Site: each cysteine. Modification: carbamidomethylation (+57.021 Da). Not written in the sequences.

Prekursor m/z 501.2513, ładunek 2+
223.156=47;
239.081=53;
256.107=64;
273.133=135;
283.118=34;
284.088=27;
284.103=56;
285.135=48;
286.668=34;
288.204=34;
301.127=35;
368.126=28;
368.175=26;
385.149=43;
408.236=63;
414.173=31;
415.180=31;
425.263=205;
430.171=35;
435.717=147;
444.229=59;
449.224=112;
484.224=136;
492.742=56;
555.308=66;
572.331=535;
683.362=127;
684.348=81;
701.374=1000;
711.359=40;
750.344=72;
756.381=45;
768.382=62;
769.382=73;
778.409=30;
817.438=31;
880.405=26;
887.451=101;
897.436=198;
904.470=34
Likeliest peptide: NWEFHIR - 99%
Intensity explained: 70%; Cleavages seen: 5 of 6; Residues the ladder does not order: I6-R7
Fragment assignments: y(2) 288.20, y(3) 425.26, y(4) 572.33, y(4)^2 286.67, y(5) 701.37, y(6) 887.45, y(6)^2 444.23, b(2) 301.13, b(3) 430.17, y(3)-NH3 408.24, y(4)-NH3 555.31, y(5)-H2O 683.36, y(5)-NH3 684.35, y(6)-NH3^2 435.72, b(2)-H2O 283.12, b(2)-NH3 284.10, a(2) 273.13, prec-NH3^2 492.74, int FH 285.14

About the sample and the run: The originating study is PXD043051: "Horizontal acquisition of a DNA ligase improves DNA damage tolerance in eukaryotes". The sample was obtained from Adineta vaga. Protease for the digest: trypsin. Measurements were performed with timsTOF Pro as the instrument.